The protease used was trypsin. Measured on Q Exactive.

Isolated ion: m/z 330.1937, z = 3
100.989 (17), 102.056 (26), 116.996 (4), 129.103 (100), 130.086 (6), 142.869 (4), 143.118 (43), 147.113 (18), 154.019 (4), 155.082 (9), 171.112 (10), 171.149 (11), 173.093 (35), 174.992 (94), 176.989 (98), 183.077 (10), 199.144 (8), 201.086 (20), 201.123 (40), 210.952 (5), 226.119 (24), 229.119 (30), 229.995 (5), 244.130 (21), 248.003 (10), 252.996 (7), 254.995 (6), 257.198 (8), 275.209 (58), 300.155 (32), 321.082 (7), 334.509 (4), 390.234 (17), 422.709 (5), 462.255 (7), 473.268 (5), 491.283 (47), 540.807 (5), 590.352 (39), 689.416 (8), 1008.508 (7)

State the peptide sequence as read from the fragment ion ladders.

A neutral mass of 987.559 Da follows from the precursor at m/z 330.1937 with charge 3+.

From the C-terminus, the y series, with water plus one proton (19.018) as its origin:
y1 147.113: +128.095 = K
y2 275.209: +128.096 = K
y3 390.234: +115.025 = D
y4 491.283: +101.049 = T
y5 590.352: +99.069 = V
y6 689.416: +99.064 = V
Last y ion to MH+: 299.15 = maybe L/I + W; order not shown

We read the b series from the N-terminus, starting from a proton (1.007):
b2 229.119: +228.112 = maybe D + L/I, or E + V, or M + P; order not shown
b3 300.155: +71.036 = A

Putting the steps together: [228.112]AVVTDKK. This is not a full sequence.

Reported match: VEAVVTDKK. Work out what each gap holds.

- VE: calculated 228.111, observed 228.112
Its calculated mass is 987.560 Da, and the precursor gives 987.559.

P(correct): 0.99
Fragment ions: y1-H2O 129.103 | y2 275.209 | y4 491.283 | a2 201.123 | y5 590.352 | b3 300.155 | b2 229.119 | Imm-E 102.056 | y1 147.113 | y3 390.234 | y6 689.416 | y2-H2O 257.198 | y1-NH3 130.086 | y4-H2O 473.268